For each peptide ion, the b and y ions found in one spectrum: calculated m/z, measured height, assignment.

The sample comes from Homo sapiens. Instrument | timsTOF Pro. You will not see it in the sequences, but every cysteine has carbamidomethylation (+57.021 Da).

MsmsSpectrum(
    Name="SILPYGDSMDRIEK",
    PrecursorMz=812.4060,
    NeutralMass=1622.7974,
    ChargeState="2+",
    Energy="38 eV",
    ions=[(276.155, 7499, "y2"), (314.207, 7499, "b3"), (389.239, 9999, "y3"), (411.260, 9164, "b4"), (545.341, 6386, "y4"), (574.324, 2778, "b5"), (791.408, 2778, "y6"), (878.440, 5834, "y7"), (993.467, 9999, "y8"), (1050.488, 3056, "y9"), (1213.552, 3056, "y10"), (1310.604, 2778, "y11"), (1423.689, 5556, "y12")]
)

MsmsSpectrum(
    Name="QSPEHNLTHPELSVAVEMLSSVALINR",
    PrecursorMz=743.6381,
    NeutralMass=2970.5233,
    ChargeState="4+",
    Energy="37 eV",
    ions=[(289.162, 1517, "y2"), (402.246, 5864, "y3"), (430.253, 1931, "y8(2+)"), (442.193, 2551, "b4"), (515.330, 3930, "y4"), (579.252, 3999, "b5"), (586.367, 9999, "y5"), (635.794, 2827, "b11(2+)"), (666.371, 2690, "y12(2+)"), (685.436, 3999, "y6"), (692.336, 2551, "b12(2+)"), (693.295, 6069, "b6"), (735.852, 2895, "b13(2+)"), (772.468, 5864, "y7"), (785.386, 2413, "b14(2+)"), (820.905, 8412, "b15(2+)"), (859.500, 5790, "y8"), (870.439, 2895, "b16(2+)"), (907.427, 2690, "b8"), (934.961, 4206, "b17(2+)"), (972.584, 3654, "y9"), (1000.481, 2895, "b18(2+)"), (1103.624, 2827, "y10"), (1383.665, 759, "b12")]
)

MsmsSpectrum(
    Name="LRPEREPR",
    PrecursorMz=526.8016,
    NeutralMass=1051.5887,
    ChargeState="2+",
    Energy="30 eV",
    ions=[(270.192, 3237, "b2"), (272.172, 9999, "y2"), (401.214, 4748, "y3"), (557.315, 3525, "y4"), (652.389, 1655, "b5"), (686.358, 1726, "y5"), (781.432, 4101, "b6"), (783.411, 5541, "y6")]
)

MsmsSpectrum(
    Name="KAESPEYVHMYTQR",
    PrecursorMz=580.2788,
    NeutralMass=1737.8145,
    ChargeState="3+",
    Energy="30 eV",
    ions=[(404.225, 9999, "y3"), (416.214, 7177, "b4"), (418.198, 6943, "y6(2+)"), (521.254, 4941, "b9(2+)"), (567.289, 7763, "y4"), (586.774, 2824, "b10(2+)"), (642.309, 1177, "b6"), (662.311, 3764, "y10(2+)"), (698.329, 7646, "y5"), (705.827, 7997, "y11(2+)"), (718.829, 6000, "b12(2+)"), (770.348, 3999, "y12(2+)"), (805.373, 6469, "b7"), (805.867, 2942, "y13(2+)"), (835.388, 4353, "y6"), (904.441, 1177, "b8"), (934.456, 2588, "y7"), (1097.520, 1294, "y8")]
)

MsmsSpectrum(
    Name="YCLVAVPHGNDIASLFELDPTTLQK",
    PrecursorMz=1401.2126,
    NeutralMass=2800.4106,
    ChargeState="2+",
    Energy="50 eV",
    ions=[(275.171, 9999, "y2"), (388.255, 3000, "y3"), (607.291, 3286, "b5"), (687.404, 5288, "y6"), (706.359, 1857, "b6"), (802.430, 3286, "y7"), (997.492, 5141, "b9"), (1410.683, 1857, "b13")]
)